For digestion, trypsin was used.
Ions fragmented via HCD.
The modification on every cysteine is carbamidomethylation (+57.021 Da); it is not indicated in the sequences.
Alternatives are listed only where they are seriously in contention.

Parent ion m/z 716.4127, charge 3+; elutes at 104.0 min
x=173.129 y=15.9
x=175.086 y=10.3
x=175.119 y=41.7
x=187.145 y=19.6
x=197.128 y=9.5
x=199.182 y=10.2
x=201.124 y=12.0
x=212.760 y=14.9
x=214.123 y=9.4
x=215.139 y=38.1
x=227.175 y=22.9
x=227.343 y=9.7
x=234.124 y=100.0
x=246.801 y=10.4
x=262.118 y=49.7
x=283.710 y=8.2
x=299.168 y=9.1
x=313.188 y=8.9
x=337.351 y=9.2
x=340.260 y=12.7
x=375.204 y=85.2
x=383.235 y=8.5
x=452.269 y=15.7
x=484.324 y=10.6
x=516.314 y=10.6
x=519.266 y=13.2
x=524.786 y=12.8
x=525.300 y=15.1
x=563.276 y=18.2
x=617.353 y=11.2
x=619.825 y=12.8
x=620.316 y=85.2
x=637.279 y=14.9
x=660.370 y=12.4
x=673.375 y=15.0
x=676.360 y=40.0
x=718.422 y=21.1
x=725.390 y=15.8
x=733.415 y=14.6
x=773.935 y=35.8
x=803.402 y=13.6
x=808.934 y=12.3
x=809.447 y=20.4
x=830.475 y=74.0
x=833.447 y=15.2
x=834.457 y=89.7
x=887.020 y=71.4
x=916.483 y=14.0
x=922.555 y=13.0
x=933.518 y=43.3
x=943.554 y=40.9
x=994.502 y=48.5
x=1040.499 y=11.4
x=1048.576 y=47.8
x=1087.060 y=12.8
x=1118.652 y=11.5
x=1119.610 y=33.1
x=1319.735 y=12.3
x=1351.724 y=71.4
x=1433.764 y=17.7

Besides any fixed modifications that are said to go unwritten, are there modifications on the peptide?
No, nothing to report.

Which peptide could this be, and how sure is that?
NFLLLINSLASKDFSPVLR 0.99

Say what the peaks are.
- 173.129: internal-SL-CO
- 175.119: y(1)
- 197.128: internal-PV
- 199.182: internal-LL-CO
- 201.124: internal-SL
- 227.175: internal-LL
- 234.124: a(2)
- 262.118: b(2)
- 340.260: internal-LLL
- 375.204: b(3)
- 484.324: y(4)
- 524.786: y(9)++
- 660.370: y(12)++
- 718.422: y(6)
- 773.935: y(14)++
- 830.475: y(15)++
- 833.447: y(7)
- 887.020: y(16)++
- 943.554: y(17)++
- 1048.576: y(9)
- 1119.610: y(10)
- 1319.735: y(12)
- 1433.764: y(13)

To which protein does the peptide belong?
17-beta-hydroxysteroid dehydrogenase type 2 (HSD17B2, P37059), residues 305 to 323.

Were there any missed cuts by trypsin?
Missed cleavages: 1; C-terminal to K12.